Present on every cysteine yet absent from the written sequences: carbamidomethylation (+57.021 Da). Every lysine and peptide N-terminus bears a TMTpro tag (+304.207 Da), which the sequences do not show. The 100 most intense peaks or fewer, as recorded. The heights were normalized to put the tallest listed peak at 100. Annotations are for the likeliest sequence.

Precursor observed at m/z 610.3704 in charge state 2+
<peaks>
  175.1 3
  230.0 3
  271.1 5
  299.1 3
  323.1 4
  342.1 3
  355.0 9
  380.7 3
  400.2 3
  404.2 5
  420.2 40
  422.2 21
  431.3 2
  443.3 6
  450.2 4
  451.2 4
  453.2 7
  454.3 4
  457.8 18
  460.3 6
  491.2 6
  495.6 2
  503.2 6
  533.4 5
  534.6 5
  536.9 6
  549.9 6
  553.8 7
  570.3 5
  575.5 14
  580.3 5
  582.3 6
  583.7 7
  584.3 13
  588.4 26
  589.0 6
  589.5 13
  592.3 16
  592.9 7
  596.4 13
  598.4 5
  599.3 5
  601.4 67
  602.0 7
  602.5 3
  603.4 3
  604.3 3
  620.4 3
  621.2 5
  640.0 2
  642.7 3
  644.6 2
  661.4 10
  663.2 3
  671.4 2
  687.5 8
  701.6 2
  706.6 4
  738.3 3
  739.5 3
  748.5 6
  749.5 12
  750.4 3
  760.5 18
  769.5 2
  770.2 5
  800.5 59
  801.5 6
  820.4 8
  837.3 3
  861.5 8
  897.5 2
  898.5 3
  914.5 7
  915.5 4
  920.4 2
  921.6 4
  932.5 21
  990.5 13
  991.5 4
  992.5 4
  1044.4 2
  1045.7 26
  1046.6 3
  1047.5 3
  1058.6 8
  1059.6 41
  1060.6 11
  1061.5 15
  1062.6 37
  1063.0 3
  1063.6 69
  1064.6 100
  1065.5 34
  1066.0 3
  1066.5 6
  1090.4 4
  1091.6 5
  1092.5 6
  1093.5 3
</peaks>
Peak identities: 175.1 (y1) | 460.3 (y4) | 687.5 (y6) | 800.5 (y7) | 420.2 (b1) | 533.4 (b2) | 661.4 (b3) | 760.5 (b4) | 861.5 (b5) | 932.5 (b6) | 1045.7 (b7) | 443.3 (y4-NH3) | 914.5 (b6-H2O) | 601.4 (precursor-H2O^2+) | 801.5 (y7 isotope) | 1046.6 (b7 isotope)
Candidates, best first:
- DLQVTAIR (confidence 99%)
Mods: only the fixed ones
Chemical formula: C47[13C]7H95N13[15N]2O16
Calculated monoisotopic mass: 1218.7257 Da
Mass error: +0.5 ppm
Matched intensity: 28%
Observed mass: 1218.726 Da
Order not fixed by the main ion series: none

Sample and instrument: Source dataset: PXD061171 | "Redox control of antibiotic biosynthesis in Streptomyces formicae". The analysed material came from Streptomyces formicae. Conditions of this sample: material: whole-cell biomass; medium: SFM agar; time: 5 days growth. The sample was digested using trypsin. Recorded with CID fragmentation (instrument: Orbitrap Eclipse). Fragment tolerance: 0.5 m/z.